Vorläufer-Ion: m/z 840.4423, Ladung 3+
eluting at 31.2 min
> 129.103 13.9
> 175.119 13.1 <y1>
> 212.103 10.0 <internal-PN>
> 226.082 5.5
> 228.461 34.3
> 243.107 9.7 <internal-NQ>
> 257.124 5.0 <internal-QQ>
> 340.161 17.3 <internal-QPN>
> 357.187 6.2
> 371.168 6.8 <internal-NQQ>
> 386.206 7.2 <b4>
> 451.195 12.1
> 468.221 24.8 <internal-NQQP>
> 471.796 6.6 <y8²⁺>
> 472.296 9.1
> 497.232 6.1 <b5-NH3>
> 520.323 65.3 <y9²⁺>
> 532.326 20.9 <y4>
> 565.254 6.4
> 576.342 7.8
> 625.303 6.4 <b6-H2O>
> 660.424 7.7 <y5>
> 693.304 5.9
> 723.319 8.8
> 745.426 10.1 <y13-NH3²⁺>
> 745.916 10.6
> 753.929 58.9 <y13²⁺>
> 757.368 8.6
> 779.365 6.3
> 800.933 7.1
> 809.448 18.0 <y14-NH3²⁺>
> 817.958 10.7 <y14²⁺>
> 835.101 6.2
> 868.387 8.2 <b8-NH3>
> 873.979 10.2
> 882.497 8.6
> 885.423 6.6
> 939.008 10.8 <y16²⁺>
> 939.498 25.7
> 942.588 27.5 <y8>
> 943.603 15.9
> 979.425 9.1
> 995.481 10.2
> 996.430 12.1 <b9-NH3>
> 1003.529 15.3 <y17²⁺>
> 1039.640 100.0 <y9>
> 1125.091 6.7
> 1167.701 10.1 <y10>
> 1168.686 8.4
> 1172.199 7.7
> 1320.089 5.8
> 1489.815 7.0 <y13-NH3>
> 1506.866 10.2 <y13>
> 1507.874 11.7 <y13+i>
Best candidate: LGTNQENQQPNQQPPGKKPFLR
Confidence: 99%
Mods: none
Calculated monoisotopic mass: 2518.3041 Da
Error: +0.4 ppm
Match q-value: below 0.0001
Protein match: Kinesin-like protein KIF20A (KIF20A, O95235)
Location: 830-851
Protein's organism: Homo sapiens
Measured neutral mass: 2518.305 Da
Residues the ladder does not order: L1-N4, N7-Q8, P10-Q12, P15-K17, P19-L21

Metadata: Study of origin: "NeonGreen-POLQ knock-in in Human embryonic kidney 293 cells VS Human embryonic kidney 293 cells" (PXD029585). Organism: Homo sapiens. Enzyme used for proteolysis: trypsin. Fragmentation: HCD; instrument: Orbitrap Exploris 480.